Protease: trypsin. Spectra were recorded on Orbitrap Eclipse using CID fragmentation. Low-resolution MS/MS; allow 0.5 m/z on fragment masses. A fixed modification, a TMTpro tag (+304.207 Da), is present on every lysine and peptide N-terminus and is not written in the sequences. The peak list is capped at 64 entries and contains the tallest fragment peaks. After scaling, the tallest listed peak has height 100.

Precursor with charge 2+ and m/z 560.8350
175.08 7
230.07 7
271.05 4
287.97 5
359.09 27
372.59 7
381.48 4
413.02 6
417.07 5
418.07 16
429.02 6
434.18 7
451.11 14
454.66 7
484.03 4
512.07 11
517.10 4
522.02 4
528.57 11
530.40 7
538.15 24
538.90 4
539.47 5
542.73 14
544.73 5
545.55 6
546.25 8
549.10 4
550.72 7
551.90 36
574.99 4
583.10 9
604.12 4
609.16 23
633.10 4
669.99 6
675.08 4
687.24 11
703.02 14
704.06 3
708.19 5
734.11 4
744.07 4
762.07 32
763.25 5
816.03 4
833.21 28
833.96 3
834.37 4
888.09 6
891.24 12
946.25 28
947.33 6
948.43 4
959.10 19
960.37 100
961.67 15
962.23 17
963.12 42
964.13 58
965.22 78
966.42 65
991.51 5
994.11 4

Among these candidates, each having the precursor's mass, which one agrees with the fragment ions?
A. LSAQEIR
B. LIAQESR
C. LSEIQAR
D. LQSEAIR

D, sequence LQSEAIR. The counts of b and y ions that match are 9 for A, 4 for B, 4 for C and 11 for D.

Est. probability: 0.95
Peak annotations:
mz,ion
175.08,y1+
271.05,y2-NH3+
287.97,y2+
359.09,y3+
418.07,b1+
546.25,b2+
551.90,p-H2O++
574.99,y5+
633.10,b3+
703.02,y6+
704.06,y6+ isotope
744.07,b4-H2O+
762.07,b4+
763.25,b4+ isotope
833.21,b5+
946.25,b6+
947.33,b6+ isotope